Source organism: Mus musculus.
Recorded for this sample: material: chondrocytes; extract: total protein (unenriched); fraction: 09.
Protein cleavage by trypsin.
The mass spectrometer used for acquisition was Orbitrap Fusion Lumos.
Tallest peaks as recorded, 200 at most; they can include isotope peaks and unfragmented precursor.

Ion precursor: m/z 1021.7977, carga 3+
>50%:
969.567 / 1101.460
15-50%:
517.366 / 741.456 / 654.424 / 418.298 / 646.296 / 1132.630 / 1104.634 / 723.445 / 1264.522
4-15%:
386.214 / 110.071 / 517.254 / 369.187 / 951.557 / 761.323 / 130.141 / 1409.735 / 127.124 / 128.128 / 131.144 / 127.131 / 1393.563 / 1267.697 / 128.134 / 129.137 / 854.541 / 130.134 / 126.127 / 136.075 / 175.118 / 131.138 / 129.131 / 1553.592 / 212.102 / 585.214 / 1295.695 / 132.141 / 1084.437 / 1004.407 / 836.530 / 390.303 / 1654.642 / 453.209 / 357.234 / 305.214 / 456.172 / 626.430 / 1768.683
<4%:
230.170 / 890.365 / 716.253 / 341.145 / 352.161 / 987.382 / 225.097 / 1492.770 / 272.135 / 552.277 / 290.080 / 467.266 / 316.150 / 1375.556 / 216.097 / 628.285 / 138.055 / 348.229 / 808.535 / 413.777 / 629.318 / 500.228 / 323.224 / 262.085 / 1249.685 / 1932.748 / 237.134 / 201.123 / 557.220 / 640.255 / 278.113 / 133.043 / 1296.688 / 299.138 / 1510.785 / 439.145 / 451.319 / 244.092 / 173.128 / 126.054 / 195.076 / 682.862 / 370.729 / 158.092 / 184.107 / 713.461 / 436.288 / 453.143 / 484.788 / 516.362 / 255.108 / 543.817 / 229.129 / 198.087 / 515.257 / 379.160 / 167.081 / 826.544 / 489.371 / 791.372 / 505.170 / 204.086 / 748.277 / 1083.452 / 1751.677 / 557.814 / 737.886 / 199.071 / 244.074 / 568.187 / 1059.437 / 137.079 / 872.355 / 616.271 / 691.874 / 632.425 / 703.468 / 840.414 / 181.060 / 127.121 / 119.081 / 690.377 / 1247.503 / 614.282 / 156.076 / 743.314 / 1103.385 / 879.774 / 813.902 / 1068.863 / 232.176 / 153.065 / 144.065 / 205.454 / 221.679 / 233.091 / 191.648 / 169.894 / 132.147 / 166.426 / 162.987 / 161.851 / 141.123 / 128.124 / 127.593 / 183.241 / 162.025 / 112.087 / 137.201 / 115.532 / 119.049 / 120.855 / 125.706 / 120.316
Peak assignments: 175.118 y1 +R, 386.214 y3 +PN, 517.254 y4 +M, 646.296 y5 +E, 761.323 y6 +D, 890.365 y7 +E, 1004.407 y8 +N, 1101.460 y9 +P, 1264.522 y10 +Y, 1393.563 y11 +E, 1553.592 y12 +C(+57.02), 1654.642 y13 +T, 1768.683 y14 +N, 418.298 b1 +(+304.21)-I, 517.366 b2 +V, 654.424 b3 +H, 741.456 b4 +S, 854.541 b5 +L, 969.567 b6 +D, 1132.630 b7 +Y, 1295.695 b8 +Y, 1409.735 b9 +N, 1510.785 b10 +T, 158.092 y1-NH3, 272.135 y2-NH3, 369.187 y3-NH3, 500.228 y4-NH3, 628.285 y5-H2O, 743.314 y6-H2O, 872.355 y7-H2O, 987.382 y8-NH3, 1083.452 y9-H2O, 1084.437 y9-NH3, 1247.503 y10-NH3, 1375.556 y11-H2O, 723.445 b4-H2O, 836.530 b5-H2O, 951.557 b6-H2O, 557.814 b7-H2O(2+), 1492.770 b10-H2O, 390.303 a1, 489.371 a2, 626.430 a3, 713.461 a4, 826.544 a5, 1104.634 a7, 1267.697 a8, 173.128 internal-SL-CO, 184.107 internal-PN-CO, 198.087 internal-NT-H2O, 201.123 internal-SL, 212.102 internal-PN, 216.097 internal-NT, 225.097 internal-HS, 237.134 internal-VH, 244.074 internal-TC(+57.02)-H2O, 244.092 internal-NE, 262.085 internal-TC(+57.02), 278.113 internal-YN, 290.080 internal-C(+57.02)E, 316.150 internal-SLD, 341.145 internal-PNE, 379.160 internal-YNT, 453.143 internal-C(+57.02)EY, 453.209 internal-HSLD, 456.172 internal-PNED, 505.170 internal-NTC(+57.02)E, 585.214 internal-PNEDE, 716.253 internal-PNEDEM, 110.071 Imm-H, 112.087 Imm-R-NH3, 133.043 Imm-C(cam), 136.075 Imm-Y, 305.214 cleaved tag, 126.127 reporter ion, 127.121 reporter ion, 127.124 reporter ion, 127.131 reporter ion, 128.124 reporter ion, 128.128 reporter ion, 128.134 reporter ion, 129.131 reporter ion, 129.137 reporter ion, 130.134 reporter ion, 130.141 reporter ion, 131.138 reporter ion, 131.144 reporter ion, 132.141 reporter ion, 132.147 reporter ion, 137.079 Imm-Y isotope, 1296.688 b8 isotope
Peptide: (+304.21)-IVHSLDYYNTC(+57.02)EYPNEDEMPNR, 99%
Matched intensity: 89%
Bonds covered: 20 of 21
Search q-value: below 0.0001
From protein: Serrate RNA effector molecule homolog (Srrt, Q99MR6)
Residues: 617-638
Organism: Mus musculus
Stretches of unproven order: P20-N21